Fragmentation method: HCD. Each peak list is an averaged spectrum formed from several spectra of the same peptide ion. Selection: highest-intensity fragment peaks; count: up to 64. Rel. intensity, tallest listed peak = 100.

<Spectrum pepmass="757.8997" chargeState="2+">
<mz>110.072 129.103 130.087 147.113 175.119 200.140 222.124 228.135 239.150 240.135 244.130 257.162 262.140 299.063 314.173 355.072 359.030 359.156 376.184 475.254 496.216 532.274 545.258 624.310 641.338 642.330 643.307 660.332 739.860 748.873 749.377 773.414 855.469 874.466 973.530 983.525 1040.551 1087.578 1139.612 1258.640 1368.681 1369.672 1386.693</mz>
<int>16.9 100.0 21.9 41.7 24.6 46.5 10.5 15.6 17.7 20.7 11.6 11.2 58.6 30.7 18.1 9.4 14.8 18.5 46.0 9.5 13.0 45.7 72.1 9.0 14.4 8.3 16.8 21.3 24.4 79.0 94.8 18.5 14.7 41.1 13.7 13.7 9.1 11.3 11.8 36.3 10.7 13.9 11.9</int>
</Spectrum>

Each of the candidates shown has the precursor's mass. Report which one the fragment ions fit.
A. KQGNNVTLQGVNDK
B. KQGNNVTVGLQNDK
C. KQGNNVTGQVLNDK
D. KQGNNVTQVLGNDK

Answer: A, KQGNNVTLQGVNDK. Matched b and y ions: 19 for A, 14 for B, 14 for C and 14 for D.

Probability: 99%
Ion assignments:
y1-H2O 129.103
y1-NH3 130.087
y1 147.113
b2-H2O 239.150
b2-NH3 240.135
y2-H2O 244.130
b2 257.162
y2 262.140
y3-NH3 359.156
y3 376.184
y4 475.254
y5 532.274
b6-NH3 624.310
b6 641.338
y6-H2O 642.330
y6-NH3 643.307
y6 660.332
y7 773.414
b8 855.469
y8 874.466
y9 973.530
b9 983.525
b10 1040.551
y10 1087.578
b11 1139.612
y12 1258.640
b13 1368.681
y13-NH3 1369.672
y13 1386.693